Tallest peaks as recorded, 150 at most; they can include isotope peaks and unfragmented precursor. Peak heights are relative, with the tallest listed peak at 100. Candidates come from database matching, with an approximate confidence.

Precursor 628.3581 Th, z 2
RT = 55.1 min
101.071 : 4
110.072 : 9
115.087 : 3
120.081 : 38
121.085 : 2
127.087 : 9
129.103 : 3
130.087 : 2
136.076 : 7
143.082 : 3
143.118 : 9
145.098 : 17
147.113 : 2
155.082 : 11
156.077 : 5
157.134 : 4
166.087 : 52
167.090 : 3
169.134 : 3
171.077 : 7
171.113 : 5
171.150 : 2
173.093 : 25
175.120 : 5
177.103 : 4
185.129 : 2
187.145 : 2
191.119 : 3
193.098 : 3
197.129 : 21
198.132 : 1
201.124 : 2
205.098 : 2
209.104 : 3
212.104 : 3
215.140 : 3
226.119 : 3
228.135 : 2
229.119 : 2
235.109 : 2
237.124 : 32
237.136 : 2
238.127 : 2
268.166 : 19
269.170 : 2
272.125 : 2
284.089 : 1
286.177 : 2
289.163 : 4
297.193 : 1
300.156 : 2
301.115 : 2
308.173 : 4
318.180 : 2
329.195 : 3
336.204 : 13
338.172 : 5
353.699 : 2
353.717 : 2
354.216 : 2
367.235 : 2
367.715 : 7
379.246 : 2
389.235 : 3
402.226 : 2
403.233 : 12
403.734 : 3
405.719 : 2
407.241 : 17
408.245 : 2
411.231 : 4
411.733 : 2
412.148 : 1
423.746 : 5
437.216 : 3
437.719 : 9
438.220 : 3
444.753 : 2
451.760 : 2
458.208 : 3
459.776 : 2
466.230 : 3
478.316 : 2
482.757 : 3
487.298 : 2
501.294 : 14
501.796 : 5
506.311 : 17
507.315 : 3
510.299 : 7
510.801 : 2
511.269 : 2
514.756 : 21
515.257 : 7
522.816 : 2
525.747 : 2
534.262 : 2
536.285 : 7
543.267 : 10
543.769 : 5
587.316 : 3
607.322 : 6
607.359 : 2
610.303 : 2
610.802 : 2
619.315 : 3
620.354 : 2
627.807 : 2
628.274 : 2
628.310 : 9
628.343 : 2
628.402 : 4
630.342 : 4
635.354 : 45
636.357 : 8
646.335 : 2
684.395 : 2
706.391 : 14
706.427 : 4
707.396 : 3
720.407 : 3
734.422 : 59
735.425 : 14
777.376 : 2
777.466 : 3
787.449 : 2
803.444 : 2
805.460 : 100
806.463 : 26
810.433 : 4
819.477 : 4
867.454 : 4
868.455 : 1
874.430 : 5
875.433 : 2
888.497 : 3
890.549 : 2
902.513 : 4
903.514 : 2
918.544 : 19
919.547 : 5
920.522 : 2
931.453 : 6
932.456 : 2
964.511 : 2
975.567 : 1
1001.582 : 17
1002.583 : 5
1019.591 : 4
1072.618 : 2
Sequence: VVHAVEVALTAF [secure, 99%]
Modified residues: none | Formula: C59H94N14O16 | Mass error: +3.5 ppm | Backbone bonds with an ion: 9 of 11 | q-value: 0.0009 | Precursor neutral mass: 1254.702 Da | Residues the ladder does not order: V1-H3
Ion assignments: [(110.07, "immonium H"), (120.08, "immonium F"), (121.09, "immonium F 13C"), (143.12, "int. AV-CO"), (145.10, "int. TA-CO"), (155.08, "int. TA-H2O"), (157.13, "int. AL-CO"), (166.09, "y1"), (167.09, "y1 13C"), (171.11, "int. AV"), (171.15, "a2"), (173.09, "int. TA"), (185.13, "int. AL"), (187.15, "int. LT-CO"), (197.13, "int. LT-H2O"), (198.13, "int. LT-H2O 13C"), (201.12, "int. VE-CO"), (209.10, "int. HA"), (215.14, "int. LT"), (229.12, "int. VE"), (237.12, "y2"), (237.14, "int. VH"), (238.13, "y2 13C"), (268.17, "int. ALT-H2O"), (269.17, "int. ALT-H2O 13C"), (286.18, "int. ALT"), (300.16, "int. AVE"), (308.17, "int. VHA"), (318.18, "b6(2+)"), (336.20, "b3"), (338.17, "y3"), (367.72, "b7(2+)"), (379.25, "a4"), (389.24, "b4-H2O"), (403.23, "b8(2+)"), (403.73, "b8(2+) 13C"), (407.24, "b4"), (408.25, "b4 13C"), (437.22, "int. HAVE"), (459.78, "b9(2+)"), (478.32, "a5"), (501.29, "b10-H2O(2+)"), (501.80, "b10-H2O(2+) 13C"), (506.31, "b5"), (507.32, "b5 13C"), (510.30, "b10(2+)"), (510.80, "b10(2+) 13C"), (607.36, "a6"), (635.35, "b6"), (636.36, "b6 13C"), (706.43, "a7"), (734.42, "b7"), (735.43, "b7 13C"), (777.47, "a8"), (787.45, "b8-H2O"), (805.46, "b8"), (806.46, "b8 13C"), (890.55, "a9"), (918.54, "b9"), (919.55, "b9 13C"), (1001.58, "b10-H2O"), (1002.58, "b10-H2O 13C"), (1019.59, "b10"), (1072.62, "b11-H2O")]

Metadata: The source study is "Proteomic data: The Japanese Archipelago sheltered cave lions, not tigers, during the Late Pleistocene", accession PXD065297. Conditions of this sample: organism: Panthera leo; material: bone; setting: modern museum specimen; extract: ammonium bicarbonate extraction, trypsin digestion. The proteins had been digested by trypsin. Mass spectrometer Orbitrap Exploris 480, fragmentation HCD.